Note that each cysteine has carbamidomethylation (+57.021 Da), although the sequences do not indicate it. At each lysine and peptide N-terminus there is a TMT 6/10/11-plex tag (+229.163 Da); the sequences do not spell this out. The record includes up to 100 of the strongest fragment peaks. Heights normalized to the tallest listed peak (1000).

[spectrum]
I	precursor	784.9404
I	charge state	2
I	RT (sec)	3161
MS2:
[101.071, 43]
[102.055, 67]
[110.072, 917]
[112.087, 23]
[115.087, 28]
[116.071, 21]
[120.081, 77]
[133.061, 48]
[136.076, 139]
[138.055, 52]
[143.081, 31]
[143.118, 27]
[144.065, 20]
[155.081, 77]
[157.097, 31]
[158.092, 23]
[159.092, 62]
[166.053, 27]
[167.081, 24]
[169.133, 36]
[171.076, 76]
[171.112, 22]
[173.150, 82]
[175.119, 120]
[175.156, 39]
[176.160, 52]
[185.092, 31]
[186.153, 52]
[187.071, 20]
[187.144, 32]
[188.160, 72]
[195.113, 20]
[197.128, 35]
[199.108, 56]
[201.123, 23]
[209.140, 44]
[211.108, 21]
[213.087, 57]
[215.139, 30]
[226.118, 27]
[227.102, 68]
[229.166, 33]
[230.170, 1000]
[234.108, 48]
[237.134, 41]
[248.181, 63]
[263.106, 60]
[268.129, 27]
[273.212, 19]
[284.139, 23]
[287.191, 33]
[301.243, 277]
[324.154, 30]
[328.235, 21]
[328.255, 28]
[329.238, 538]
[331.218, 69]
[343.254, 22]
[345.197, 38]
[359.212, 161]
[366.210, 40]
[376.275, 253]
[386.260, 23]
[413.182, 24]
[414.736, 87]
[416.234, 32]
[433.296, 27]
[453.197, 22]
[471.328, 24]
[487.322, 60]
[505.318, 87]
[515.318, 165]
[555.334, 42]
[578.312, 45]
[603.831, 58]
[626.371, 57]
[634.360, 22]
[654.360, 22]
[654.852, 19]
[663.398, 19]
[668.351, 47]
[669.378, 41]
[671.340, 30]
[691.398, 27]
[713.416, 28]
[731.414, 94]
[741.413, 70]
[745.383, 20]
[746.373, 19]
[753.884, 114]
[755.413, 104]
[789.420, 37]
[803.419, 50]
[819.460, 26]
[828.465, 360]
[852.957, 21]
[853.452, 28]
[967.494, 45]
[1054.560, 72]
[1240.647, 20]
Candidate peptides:
1) VWPEPPEEK - 0.99
PTMs: only the fixed ones | Chemical formula: C68[13C]8H115N13[15N]2O20 | Calculated mass: 1567.8652 Da | Bonds covered: 7 of 8 | Protein: Adipocyte enhancer-binding protein 1 (AEBP1, Q8IUX7) | Species: Homo sapiens | Precursor neutral mass: 1567.866 Da
Peak assignments:
y1: 376.275
y2: 505.318
y3: 634.360
y4: 731.414
y4²⁺: 366.210
y5: 828.465
y5²⁺: 414.736
y7: 1054.560
y8: 1240.647
b1: 329.238
b2: 515.318
b4: 741.413
a1: 301.243
a2: 487.322
a4: 713.416
int PEP: 324.154
int WPE: 413.182
int EPPE: 453.197
immonium E: 102.055
immonium W: 159.092
intact tag: 230.170

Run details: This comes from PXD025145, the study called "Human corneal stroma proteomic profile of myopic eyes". The biological material was derived from Homo sapiens. Cleavage enzyme: trypsin. The peptide ions were fragmented by HCD; the mass spectrometer was Q Exactive.